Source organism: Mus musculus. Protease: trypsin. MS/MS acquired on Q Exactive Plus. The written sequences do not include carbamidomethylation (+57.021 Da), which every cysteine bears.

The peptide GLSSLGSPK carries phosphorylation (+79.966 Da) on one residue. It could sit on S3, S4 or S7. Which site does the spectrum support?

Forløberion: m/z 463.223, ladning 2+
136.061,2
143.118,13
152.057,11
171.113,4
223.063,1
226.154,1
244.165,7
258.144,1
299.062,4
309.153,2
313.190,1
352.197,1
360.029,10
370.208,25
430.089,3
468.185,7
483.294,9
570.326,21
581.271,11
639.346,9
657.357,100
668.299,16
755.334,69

The modification resides on S7; written in full, GLSSLGS[+79.9663]PK. The signal assigned to y4 at 468.185 and y5 at 581.271 is compatible with S7 and not with S4. It is S7, and not S3, that fits y4 at 468.185, y5 at 581.271 and y6 at 668.299.

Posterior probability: 0.99
Fragment assignments:
143.12  a2
171.11  b2
226.15  y2-H2O
244.17  y2
258.14  b3
313.19  y3-H3PO4
370.21  y4-H3PO4
468.19  y4
483.29  y5-H3PO4
570.33  y6-H3PO4
581.27  y5
657.36  y7-H3PO4
668.30  y6
755.33  y7